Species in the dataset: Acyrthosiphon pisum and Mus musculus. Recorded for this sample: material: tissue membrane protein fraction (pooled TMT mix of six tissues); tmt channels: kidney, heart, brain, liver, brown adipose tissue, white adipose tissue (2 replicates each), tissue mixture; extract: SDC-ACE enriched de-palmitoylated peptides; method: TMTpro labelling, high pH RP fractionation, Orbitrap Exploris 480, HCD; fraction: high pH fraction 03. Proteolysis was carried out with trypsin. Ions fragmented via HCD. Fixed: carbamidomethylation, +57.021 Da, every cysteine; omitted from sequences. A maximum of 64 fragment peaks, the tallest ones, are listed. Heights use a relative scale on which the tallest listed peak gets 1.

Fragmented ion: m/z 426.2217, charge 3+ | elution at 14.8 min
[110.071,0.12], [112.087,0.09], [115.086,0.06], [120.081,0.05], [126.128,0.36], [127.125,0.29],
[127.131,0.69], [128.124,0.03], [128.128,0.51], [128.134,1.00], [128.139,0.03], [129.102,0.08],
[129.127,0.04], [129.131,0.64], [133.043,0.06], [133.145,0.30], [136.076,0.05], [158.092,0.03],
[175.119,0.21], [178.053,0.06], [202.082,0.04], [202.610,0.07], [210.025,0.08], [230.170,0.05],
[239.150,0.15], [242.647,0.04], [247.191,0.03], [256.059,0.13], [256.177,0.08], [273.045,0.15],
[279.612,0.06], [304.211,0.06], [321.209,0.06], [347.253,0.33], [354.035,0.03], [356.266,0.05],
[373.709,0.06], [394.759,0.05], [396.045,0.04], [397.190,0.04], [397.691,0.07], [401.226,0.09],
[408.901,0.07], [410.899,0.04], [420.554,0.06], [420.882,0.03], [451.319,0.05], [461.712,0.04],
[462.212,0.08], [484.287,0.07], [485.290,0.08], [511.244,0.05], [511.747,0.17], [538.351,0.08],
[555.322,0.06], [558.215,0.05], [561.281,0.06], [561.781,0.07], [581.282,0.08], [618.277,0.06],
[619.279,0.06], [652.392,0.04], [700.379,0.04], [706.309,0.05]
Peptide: VRVEASGCSRR
Chance of being right: 90%
Also possible: none
Bond coverage: 5 of 10
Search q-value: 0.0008
From protein: Obscurin (Obscn, A2AAJ9)
Residues the ladder does not order: V1-R2, S6-R10
Annotated peaks:
R-NH3 immonium 112.09
b2-NH3²⁺ 120.08
C(cam) immonium 133.04
y1-NH3 158.09
y1 175.12
b2-NH3 239.15
b4²⁺ 242.65
b2 256.18
y7²⁺ 397.19
y3-NH3 401.23
y8²⁺ 461.71
b4 484.29
y9²⁺ 511.24
b5 555.32
y5-NH3 618.28